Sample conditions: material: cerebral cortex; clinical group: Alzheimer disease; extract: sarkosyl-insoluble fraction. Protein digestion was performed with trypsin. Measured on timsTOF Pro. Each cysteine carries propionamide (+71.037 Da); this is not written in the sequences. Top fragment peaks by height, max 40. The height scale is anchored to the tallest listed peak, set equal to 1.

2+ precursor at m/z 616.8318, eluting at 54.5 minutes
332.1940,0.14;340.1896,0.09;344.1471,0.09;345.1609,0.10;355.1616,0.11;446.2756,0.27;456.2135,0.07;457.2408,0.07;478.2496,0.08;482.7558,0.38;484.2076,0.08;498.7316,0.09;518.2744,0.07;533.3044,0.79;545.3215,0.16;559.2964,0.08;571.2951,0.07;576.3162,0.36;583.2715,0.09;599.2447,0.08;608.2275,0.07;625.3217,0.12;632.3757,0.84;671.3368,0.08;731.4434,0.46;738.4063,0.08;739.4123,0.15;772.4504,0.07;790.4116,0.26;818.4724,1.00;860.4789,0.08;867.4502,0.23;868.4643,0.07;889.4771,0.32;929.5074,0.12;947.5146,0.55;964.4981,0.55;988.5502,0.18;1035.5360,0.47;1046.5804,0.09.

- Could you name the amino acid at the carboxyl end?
  R, arginine.

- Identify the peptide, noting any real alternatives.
  ADVESVVSGTLR
Confidence in the match: confident, 99%

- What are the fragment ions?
    446.2756 y4+
  533.3044 y5+
  632.3757 y6+
  731.4434 y7+
  818.4724 y8+
  947.5146 y9+
  1046.5804 y10+
  929.5074 y9-H2O+
  484.2076 b5-H2O+
  583.2715 b6-H2O+
  344.1471 internal DVE

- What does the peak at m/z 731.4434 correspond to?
  The ion y7+ accounts for m/z 731.4434: the last 7 residues (VVSGTLR), charge 1+.